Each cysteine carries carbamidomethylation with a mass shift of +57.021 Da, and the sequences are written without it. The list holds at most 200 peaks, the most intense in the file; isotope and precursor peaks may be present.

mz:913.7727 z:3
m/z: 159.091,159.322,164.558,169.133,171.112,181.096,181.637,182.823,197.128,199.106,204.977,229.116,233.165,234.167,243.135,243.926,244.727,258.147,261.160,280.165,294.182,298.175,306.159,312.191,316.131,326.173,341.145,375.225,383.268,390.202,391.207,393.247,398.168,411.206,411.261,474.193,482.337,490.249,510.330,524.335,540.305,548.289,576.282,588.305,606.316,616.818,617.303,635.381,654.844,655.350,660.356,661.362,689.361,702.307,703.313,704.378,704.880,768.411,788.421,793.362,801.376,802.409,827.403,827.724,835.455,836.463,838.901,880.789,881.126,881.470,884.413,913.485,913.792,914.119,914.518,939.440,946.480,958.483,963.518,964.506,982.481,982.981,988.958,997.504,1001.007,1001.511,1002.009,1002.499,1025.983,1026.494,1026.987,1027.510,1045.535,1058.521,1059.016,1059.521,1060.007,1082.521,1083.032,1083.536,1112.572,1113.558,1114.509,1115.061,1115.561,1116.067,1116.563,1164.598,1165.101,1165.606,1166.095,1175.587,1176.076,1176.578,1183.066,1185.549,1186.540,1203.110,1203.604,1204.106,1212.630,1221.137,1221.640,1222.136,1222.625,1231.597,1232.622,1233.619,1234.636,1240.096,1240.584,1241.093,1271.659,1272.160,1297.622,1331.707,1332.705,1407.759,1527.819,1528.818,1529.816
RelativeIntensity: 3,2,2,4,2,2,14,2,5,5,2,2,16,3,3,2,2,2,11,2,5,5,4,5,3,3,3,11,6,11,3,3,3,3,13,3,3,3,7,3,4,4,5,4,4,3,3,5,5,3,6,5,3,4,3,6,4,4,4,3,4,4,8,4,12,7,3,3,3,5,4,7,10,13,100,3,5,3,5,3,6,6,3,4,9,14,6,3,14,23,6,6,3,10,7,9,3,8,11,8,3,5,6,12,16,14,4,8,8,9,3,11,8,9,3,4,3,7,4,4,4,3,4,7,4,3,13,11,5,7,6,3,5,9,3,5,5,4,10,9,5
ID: FLEWISSYKEDDLSTHQGLDLDK (prob. 99%)
Molecular formula: C123H183N29O42 | Mass error: -4.1 ppm | Bonds covered: 12 of 22 | Protein match: Rab GDP-dissociation inhibitor (GDI1, P39958) | Residues: 151-173 | Organism: Saccharomyces cerevisiae | Observed mass: 2738.296 Da | Residues the ladder does not order: F1-L2, S7-Y8, E10-L13, S14-H16, G18-L19, L21-K23
Fragment assignments:
imm. W 159.091
a(2) 233.165
a(2) isotope 234.167
b(2) 261.160
y(3) 375.225
b(3) 390.202
b(3) isotope 391.207
y(4) 490.249
a(4) 548.289
b(4) 576.282
y(6) 660.356
b(5) 689.361
y(7) 788.421
y(14)^2+ 793.362
y(17)^2+ 982.481
y(17)^2+ isotope 982.981
y(18)^2+ 1025.983
b(8) 1026.494
y(19)^2+ 1082.521
y(19)^2+ isotope 1083.032
y(19)^2+ 2nd isotope 1083.536
y(10) 1113.558
y(20)^2+ 1175.587
b(20)^2+ 1183.066
y(21)^2+ 1240.096

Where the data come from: The sample under study is from Saccharomyces cerevisiae. Recorded for this sample: strain: BY4741; material: isolated vacuoles; genotype: vps35 deletion; time: stationary phase. The proteins had been digested by trypsin. The measurements used Orbitrap Eclipse as the mass spectrometer and HCD for fragmentation.